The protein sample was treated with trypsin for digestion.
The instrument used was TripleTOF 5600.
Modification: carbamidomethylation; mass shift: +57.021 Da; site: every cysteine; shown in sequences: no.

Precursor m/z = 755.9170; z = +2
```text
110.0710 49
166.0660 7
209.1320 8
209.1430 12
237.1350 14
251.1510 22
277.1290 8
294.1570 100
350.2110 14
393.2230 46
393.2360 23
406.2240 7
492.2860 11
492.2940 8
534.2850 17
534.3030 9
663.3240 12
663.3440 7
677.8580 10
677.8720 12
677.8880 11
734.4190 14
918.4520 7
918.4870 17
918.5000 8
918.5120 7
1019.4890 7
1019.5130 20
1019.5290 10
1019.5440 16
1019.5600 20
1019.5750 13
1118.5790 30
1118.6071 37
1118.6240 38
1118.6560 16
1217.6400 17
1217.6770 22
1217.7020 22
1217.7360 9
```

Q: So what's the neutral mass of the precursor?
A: Result 1509.819 Da; calc: (m/z − 1.00728) × 2.

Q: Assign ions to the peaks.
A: {"y4": 406.2240, "y6": 534.2850, "y7": 663.3240, "y10": 918.4870, "y11": 1019.5440, "y12": 1118.6071, "y13": 1217.6770, "y14++": 677.8720, "b2": 294.1570, "b3": 393.2230, "b4": 492.2940, "int. HV": 237.1350, "imm(H)": 110.0710}

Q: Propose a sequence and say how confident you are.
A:
* [+43.0058]-IHVVTGVVEGAASTK (good)

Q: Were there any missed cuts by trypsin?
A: No.

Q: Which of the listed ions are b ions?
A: b2, b3 and b4.